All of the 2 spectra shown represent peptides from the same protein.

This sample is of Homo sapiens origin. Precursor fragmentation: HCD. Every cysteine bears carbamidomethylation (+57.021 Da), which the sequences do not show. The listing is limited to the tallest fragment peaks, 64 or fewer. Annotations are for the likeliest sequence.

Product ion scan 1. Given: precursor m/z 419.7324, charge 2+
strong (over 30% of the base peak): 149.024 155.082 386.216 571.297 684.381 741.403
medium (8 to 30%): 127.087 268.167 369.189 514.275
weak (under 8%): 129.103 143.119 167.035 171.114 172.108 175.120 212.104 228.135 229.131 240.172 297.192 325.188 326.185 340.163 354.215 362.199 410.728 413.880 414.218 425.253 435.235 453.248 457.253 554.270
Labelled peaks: 175.120 (y(1)); 386.216 (y(4)); 457.253 (y(5)); 229.131 (y(5)++); 514.275 (y(6)); 571.297 (y(7)); 684.381 (y(8)); 741.403 (y(9)); 155.082 (b(2)); 268.167 (b(3)); 325.188 (b(4)); 453.248 (b(6)); 369.189 (y(4)-NH3); 554.270 (y(7)-NH3); 435.235 (b(6)-H2O); 127.087 (a(2)); 240.172 (a(3)); 297.192 (a(4)); 425.253 (a(6)); 410.728 (precursor-H2O++); 143.119 (int GL-CO); 171.114 (int GL); 212.104 (int PGG); 228.135 (int GLG)
Top hit: PGLGGAPGGR
Posterior probability: 0.99

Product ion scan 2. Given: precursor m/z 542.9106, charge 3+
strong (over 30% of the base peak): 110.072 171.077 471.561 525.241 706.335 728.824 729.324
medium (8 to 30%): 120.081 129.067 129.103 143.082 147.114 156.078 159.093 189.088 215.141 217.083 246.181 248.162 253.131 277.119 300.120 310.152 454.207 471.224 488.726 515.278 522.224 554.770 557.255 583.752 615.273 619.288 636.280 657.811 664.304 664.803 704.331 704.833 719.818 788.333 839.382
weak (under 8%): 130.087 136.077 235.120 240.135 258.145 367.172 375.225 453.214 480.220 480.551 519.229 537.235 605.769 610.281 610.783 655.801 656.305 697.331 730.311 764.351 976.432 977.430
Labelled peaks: 156.078 (y(1)); 253.131 (y(2)); 310.152 (y(3)); 367.172 (y(4)); 454.207 (y(5)); 525.241 (y(6)); 839.382 (y(8)); 976.432 (y(9)); 488.726 (y(9)++); 557.255 (y(10)++); 664.304 (y(12)++); 728.824 (y(13)++); 171.077 (b(1)); 300.120 (b(2)); 788.333 (b(6)); 235.120 (y(2)-H2O); 636.280 (y(7)-NH3); 605.769 (y(11)-H2O++); 719.818 (y(13)-H2O++); 143.082 (a(1)); 537.235 (precursor-NH3+++); 110.072 (Imm-H); 159.093 (Imm-W); 664.803 (y(12)++ iso1); 729.324 (y(13)++ iso1); 977.430 (y(9) iso1)
Top hit: [Acetyl]-QEVDHHWQASGGPH
Posterior probability: 0.99

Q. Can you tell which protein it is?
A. MAP kinase-activated protein kinase 3 (MAPKAPK3, Q16644).

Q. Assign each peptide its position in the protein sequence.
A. PGLGGAPGGR (22-31), QEVDHHWQASGGPH (83-96).

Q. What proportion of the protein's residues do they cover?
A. Sequence coverage: 24/382 residues, 6%.